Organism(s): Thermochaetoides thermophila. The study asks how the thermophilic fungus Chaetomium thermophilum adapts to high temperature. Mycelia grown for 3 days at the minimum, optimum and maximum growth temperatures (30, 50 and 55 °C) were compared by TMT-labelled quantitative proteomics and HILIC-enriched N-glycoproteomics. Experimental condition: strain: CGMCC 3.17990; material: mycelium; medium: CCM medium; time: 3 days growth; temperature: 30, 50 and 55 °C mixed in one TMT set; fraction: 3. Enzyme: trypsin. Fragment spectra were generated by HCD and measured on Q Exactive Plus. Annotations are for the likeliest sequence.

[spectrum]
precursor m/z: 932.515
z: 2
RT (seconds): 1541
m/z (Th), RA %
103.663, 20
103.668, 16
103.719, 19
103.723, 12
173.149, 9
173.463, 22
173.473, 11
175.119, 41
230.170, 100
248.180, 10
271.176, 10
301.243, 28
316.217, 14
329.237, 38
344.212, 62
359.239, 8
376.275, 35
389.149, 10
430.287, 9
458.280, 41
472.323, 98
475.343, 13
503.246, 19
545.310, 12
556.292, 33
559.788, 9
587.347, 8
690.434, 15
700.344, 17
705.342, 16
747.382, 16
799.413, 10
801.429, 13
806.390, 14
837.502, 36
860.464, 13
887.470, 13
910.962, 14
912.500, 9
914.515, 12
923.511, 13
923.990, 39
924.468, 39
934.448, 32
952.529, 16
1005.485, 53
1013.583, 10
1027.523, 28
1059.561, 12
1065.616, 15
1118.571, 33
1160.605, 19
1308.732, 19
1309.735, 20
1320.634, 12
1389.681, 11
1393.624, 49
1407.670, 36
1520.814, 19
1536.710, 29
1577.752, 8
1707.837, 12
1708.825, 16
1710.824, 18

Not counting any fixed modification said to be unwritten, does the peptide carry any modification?
Yes, modified as follows: a TMT 6/10/11-plex tag on the N-terminus and a TMT 6/10/11-plex tag on K13.

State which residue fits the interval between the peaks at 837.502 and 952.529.
A difference of 115.027 is observed; it matches aspartate (D), residue mass 115.027.

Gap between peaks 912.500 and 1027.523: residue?
With a residue mass of 115.027, aspartate (D) matches the gap of 115.023.

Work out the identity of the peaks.
230.170: cleaved tag, 316.217: a1, 344.212: b1, 376.275: y1, 475.343: y2, 556.292: b3, 690.434: y4, 700.344: b5, 799.413: b6, 837.502: y5, 912.500: b7, 923.511: p-H2O++, 952.529: y6, 1027.523: b8, 1065.616: y7, 1308.732: y10, 1309.735: y10 13C, 1389.681: b11, 1520.814: y12

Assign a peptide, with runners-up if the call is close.
1. (tmt)-NPDGSVLDFSQVK(tmt) (prob. 0.99)
Likely interfering peptide: (tmt)-VESC(cam)TQAIC(cam)DLALR/2 at m/z 932.97, with 175.119: y1, 359.239: y3, 458.280: b2, 472.323: y4, 545.310: b3, 587.347: y5, 705.342: b4, 747.382: y6, 806.390: b5, 860.464: y7, 934.448: b6, 1005.485: b7, 1059.561: y9, 1118.571: b8, 1160.605: y10, 1320.634: y11, 1393.624: b10, 1407.670: y12, 1536.710: y13, 1577.752: b12